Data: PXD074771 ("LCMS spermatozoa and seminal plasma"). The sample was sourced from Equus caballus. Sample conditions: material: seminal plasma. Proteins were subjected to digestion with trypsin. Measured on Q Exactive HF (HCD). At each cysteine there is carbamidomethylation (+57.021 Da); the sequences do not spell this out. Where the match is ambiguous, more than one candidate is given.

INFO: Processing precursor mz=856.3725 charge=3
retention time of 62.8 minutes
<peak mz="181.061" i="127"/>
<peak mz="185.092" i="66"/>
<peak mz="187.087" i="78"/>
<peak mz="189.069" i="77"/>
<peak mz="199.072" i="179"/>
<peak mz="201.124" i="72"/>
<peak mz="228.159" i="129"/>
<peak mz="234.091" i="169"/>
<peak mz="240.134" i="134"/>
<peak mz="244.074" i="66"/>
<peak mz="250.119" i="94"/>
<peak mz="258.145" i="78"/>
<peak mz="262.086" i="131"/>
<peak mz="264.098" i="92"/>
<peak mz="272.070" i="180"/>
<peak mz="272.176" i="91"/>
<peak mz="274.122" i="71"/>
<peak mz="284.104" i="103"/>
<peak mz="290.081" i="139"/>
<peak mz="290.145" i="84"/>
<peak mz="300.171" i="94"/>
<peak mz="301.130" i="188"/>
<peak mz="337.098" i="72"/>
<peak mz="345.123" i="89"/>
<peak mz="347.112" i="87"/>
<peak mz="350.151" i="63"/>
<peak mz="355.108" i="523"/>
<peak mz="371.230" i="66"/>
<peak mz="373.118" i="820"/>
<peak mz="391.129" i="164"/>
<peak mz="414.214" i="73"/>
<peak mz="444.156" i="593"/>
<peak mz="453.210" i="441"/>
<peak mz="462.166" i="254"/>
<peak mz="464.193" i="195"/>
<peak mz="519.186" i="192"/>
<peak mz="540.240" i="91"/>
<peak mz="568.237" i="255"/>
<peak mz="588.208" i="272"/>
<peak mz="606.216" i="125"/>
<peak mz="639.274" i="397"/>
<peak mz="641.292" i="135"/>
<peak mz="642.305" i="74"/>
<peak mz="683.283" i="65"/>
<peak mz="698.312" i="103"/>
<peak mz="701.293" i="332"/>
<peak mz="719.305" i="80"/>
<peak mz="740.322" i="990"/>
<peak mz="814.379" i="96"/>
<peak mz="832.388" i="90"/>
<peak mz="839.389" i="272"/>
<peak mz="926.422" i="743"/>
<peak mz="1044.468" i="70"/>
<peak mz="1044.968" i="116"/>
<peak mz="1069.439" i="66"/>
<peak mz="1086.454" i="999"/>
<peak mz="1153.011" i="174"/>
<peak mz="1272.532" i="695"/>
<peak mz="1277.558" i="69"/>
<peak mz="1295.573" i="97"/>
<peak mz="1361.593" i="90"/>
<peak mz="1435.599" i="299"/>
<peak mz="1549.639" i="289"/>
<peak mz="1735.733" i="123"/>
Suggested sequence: (+27.99)-CTTAGSLLWNYWCSVTADYDR, probable, 90%
Mods: formylation on the N-terminus | Calculated mass: 2566.0893 Da | Precursor error: +2.5 ppm | Explained intensity: 79%
What each peak is:
ion	m/z
y2	290.145
y3	453.210
y4	568.237
y5	639.274
y6	740.322
y7	839.389
y8	926.422
y9	1086.454
y10	1272.532
y11	1435.599
y12	1549.639
y13	1735.733
b2	290.081
b3	391.129
b4	462.166
b5	519.186
b6	606.216
b7	719.305
b8	832.388
b11	1295.573
y17-H2O++	1044.468
y17-NH3++	1044.968
b2-H2O	272.070
b3-H2O	373.118
b4-H2O	444.156
b6-H2O	588.208
b7-H2O	701.293
b8-H2O	814.379
b11-H2O	1277.558
a2	262.086
int SL	201.124
int GSL-H2O	240.134
int GSL	258.145
int LW-CO	272.176
int LW	300.171
int WN	301.130
int YW	350.151
int GSLL	371.230
int LWN	414.214
int WNY	464.193